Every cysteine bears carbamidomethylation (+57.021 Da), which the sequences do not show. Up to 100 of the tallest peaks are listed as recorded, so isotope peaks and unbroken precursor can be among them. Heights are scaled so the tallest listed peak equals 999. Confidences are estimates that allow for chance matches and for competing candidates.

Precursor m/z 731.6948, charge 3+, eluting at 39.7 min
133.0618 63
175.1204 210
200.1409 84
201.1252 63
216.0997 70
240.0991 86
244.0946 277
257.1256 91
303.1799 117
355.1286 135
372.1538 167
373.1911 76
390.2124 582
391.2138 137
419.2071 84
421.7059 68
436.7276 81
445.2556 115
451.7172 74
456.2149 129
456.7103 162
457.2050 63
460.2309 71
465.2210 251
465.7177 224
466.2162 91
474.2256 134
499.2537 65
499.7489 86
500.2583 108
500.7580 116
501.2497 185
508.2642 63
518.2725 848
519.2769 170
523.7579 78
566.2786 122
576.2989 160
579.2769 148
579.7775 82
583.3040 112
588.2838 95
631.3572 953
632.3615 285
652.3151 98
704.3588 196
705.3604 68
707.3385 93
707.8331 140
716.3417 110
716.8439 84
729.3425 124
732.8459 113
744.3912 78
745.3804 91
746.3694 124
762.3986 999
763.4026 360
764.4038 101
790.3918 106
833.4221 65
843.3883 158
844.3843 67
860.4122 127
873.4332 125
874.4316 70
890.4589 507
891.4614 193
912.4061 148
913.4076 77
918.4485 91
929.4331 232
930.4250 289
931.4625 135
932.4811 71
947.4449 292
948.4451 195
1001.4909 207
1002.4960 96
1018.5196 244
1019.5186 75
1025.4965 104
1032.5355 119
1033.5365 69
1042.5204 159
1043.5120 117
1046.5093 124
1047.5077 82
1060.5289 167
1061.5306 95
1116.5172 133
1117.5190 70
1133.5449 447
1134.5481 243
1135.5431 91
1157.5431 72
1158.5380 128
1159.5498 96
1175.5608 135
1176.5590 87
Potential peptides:
  QVAHFYNSIDQQMIQSQR: confident
Mods: none; Intensity explained: 80%; Bond coverage: 13 of 17; Order taken from the database: Q1-F5
Fragment annotation: 175.12 y1, 200.14 a2, 201.13 internal-SI, 216.10 internal-QS, 244.09 internal-DQ, 257.13 internal-QQ, 303.18 y2, 372.15 internal-DQQ, 373.19 y6-NH3²⁺, 390.21 y3, 391.21 y3+i, 419.21 b4-NH3, 421.71 b7-H2O²⁺, 436.73 y7-H2O²⁺, 465.22 b8-H2O²⁺, 474.23 b8²⁺, 500.26 y4-H2O, 500.76 y8-H2O²⁺, 501.25 y4-NH3, 518.27 y4, 519.28 y4+i, 566.28 b5-NH3, 579.28 b10-H2O²⁺, 579.78 b10-H2O²⁺+i, 583.30 b5, 588.28 b10²⁺, 631.36 y5, 632.36 y5+i, 652.32 b11²⁺, 707.34 b12-H2O²⁺, 707.83 b12-NH3²⁺, 716.34 b12²⁺, 716.84 b12²⁺+i, 729.34 b6-NH3, 744.39 y6-H2O, 746.37 b6, 762.40 y6, 763.40 y6+i, 764.40 y6+2i, 843.39 b7-NH3, 844.38 b7-NH3+i, 860.41 b7, 873.43 y7-NH3, 874.43 y7-NH3+i, 890.46 y7, 891.46 y7+i, 929.43 b8-H2O, 930.43 b8-NH3, 947.44 b8, 948.45 b8+i, 1001.49 y8-NH3, 1002.50 y8-NH3+i, 1018.52 y8, 1019.52 y8+i, 1032.54 a9, 1033.54 a9+i, 1042.52 b9-H2O, 1060.53 b9, 1061.53 b9+i, 1116.52 y9-NH3, 1117.52 y9-NH3+i, 1133.54 y9, 1134.55 y9+i, 1135.54 y9+2i, 1157.54 b10-H2O, 1158.54 b10-NH3, 1159.55 b10-NH3+i, 1175.56 b10, 1176.56 b10+i

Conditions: Sample from Homo sapiens. Protein cleavage by trypsin. The spectra were recorded with HCD fragmentation.